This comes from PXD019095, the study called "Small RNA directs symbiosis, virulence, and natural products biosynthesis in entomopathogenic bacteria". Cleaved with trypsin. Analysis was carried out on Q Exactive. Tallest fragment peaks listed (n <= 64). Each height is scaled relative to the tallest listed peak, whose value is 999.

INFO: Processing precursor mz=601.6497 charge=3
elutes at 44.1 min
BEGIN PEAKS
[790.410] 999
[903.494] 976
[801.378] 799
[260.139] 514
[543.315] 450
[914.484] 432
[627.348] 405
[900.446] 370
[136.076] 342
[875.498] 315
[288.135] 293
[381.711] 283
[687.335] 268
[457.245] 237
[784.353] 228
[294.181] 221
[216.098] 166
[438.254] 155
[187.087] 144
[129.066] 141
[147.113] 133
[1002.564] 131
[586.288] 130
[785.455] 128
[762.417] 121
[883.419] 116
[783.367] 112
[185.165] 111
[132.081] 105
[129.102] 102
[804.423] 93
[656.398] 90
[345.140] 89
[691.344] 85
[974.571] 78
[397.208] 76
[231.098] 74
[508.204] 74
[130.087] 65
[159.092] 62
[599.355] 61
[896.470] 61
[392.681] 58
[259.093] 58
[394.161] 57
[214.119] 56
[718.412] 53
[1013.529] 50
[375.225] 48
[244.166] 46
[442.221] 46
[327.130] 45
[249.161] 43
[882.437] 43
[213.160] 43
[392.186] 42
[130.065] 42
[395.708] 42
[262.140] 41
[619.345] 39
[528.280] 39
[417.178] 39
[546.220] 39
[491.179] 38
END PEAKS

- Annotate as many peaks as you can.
  147.113 is y1 +K | 294.181 is y2 +F | 457.245 is y3 +Y | 586.288 is y4 +E | 687.335 is y5 +T | 801.378 is y6 +N | 900.446 is y7 +V | 1013.529 is y8 +L | 213.160 is b2 +VL | 627.348 is b5 +REE | 790.410 is b6 +Y | 395.708 is b6²⁺ | 903.494 is b7 +L | 1002.564 is b8 +V | 129.102 is y1-H2O | 130.087 is y1-NH3 | 783.367 is y6-H2O | 784.353 is y6-NH3 | 392.186 is y6-H2O²⁺ | 392.681 is y6-NH3²⁺ | 882.437 is y7-H2O | 883.419 is y7-NH3 | 185.165 is a2 | 599.355 is a5 | 762.417 is a6 | 875.498 is a7 | 974.571 is a8 | 214.119 is int(VN) | 216.098 is int(NT) | 231.098 is int(TE) | 259.093 is int(EE) | 327.130 is int(NTE-H2O) | 345.140 is int(NTE) | 394.161 is int(TEY) | 508.204 is int(NTEY) | 528.280 is int(LREE) | 136.076 is imm. Y

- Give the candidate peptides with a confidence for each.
  VLREEYLVNTEYFK
Match probability: 99%
Alternatives: none

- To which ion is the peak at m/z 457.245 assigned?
  m/z 457.245 corresponds to y3, i.e. the last 3 residues (YFK), charge 1+.

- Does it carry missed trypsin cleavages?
  Number missed: 1, directly after R3.

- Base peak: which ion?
  The peak at m/z 790.410 is b6: the first 6 residues (VLREEY), charge 1+.